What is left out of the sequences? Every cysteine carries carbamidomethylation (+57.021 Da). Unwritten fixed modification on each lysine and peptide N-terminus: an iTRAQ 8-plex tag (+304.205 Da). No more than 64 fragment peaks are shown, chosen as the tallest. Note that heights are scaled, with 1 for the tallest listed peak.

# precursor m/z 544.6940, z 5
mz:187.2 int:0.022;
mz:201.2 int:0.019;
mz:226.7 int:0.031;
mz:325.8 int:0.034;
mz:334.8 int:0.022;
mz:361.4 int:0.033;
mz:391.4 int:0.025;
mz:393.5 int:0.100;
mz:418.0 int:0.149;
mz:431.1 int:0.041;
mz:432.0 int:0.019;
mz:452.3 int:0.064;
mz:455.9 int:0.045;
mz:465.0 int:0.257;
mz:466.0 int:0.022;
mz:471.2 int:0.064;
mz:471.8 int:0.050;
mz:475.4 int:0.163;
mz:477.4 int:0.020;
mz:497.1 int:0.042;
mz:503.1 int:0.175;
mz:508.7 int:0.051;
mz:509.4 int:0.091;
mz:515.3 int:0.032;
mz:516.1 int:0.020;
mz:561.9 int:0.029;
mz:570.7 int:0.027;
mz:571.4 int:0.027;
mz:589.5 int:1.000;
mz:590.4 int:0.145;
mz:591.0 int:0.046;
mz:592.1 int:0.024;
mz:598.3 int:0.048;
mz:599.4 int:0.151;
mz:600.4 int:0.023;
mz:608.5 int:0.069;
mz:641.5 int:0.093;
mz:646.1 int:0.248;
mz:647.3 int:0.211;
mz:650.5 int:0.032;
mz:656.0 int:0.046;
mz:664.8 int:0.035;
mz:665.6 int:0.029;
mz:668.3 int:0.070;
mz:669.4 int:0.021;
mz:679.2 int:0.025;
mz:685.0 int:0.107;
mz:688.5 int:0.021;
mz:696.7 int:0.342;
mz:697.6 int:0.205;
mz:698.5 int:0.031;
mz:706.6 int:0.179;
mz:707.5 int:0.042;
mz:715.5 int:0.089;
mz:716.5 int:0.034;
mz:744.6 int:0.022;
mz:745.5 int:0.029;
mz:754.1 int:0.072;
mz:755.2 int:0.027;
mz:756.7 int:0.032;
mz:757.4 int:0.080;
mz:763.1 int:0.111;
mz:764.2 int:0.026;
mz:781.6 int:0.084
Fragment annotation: 418.0 (y4^2+), 475.4 (y5^2+ +D), 646.1 (y8^2+ +IVE), 696.7 (y9^2+ +T), 685.0 (y15^3+), 452.3 (b1 +M[Oxidation]), 668.3 (b3 +TD), 715.5 (b10^2+), 706.6 (b10-H2O^2+), 763.1 (b11-H2O^2+), 465.0 (y9^3+ or b5^2+), 589.5 (y2-H2O or y7^2+), 781.6 (y11^2+ or b4), 669.4 (b3 M+1)
Proposed peptides:
* M[Oxidation]TDIM[Oxidation]TEGITIVEDINKR (99%)
Mods: oxidation on M1 and oxidation on M5
Formula: C101[13C]14H199N29[15N]2O39S2
Theoretical neutral mass: 2718.4393 Da
Mass error: -2.1 ppm
Explained intensity: 52%
Backbone bonds with an ion: 6 of 17
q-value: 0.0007

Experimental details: Organism(s): Rattus rattus. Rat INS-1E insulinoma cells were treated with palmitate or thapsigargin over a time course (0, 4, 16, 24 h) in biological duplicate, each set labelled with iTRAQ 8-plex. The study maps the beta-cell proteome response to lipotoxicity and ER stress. Sample details: material: INS-1E insulinoma cells; strain: INS-1E. Cleavage enzyme: trypsin. Instrument: LTQ Orbitrap Velos; fragmentation: CID. Fragment m/z values are accurate only to about 0.5.